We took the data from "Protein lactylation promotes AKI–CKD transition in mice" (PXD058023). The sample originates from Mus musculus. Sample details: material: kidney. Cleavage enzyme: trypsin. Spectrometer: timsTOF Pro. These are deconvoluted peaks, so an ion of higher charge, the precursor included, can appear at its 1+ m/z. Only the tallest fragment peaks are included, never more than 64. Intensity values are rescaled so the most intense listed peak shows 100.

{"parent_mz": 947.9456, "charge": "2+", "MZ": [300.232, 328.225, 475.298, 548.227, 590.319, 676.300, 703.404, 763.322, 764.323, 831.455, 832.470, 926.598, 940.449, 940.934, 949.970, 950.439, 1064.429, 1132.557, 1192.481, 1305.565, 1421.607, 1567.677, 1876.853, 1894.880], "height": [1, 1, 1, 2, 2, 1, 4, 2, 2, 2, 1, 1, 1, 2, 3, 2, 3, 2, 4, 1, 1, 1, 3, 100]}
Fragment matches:
548.227: y4
676.300: y5
763.322: y6
1064.429: y8
1192.481: y9
1305.565: y10
1567.677: y12
328.225: b2
475.298: b3
590.319: b4
703.404: b5
831.455: b6
1132.557: b8
300.232: a2
1894.880: p
Rank 1: K[hydroxyisobutyryl]IFDLQDWSQEDER (good, 90%)
Mods: hydroxyisobutyrylation on K1 | Monoisotopic mass: 1893.8745 Da | Precursor mass error: +1.1 ppm | Intensity explained: 87% | Bond coverage: 8 of 13